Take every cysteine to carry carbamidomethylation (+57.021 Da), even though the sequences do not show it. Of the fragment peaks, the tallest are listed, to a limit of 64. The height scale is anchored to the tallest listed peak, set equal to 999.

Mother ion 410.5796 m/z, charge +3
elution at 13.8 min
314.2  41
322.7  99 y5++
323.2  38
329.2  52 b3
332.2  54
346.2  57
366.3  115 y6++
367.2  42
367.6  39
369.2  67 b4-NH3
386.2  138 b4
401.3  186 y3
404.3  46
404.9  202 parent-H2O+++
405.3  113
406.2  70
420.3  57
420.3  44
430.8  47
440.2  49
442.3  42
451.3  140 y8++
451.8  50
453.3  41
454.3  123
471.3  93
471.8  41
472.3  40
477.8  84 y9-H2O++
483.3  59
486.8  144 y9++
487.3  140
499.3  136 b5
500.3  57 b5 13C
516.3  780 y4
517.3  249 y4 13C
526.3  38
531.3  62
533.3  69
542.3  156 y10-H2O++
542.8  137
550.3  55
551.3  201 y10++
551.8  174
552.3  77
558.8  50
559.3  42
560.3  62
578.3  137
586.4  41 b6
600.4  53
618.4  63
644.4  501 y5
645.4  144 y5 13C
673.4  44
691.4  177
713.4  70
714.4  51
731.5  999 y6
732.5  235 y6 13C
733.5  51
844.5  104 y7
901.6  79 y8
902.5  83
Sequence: KEAGISKDRIL
Conf.: 0.99
Also possible: -
Formula: C53H96N16O17
Monoisotopic mass: 1228.7139 Da
Precursor mass error: +2.5 ppm
Share of listed intensity explained: 64%
Backbone bonds with an ion: 8 of 10
Taxon: Homo sapiens
Neutral mass: 1228.717 Da

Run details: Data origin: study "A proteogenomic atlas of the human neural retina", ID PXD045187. The sample was sourced from Homo sapiens. Protease used: chymotrypsin. Run on timsTOF Pro 2. Expect fragment mass errors of up to 0.5 m/z.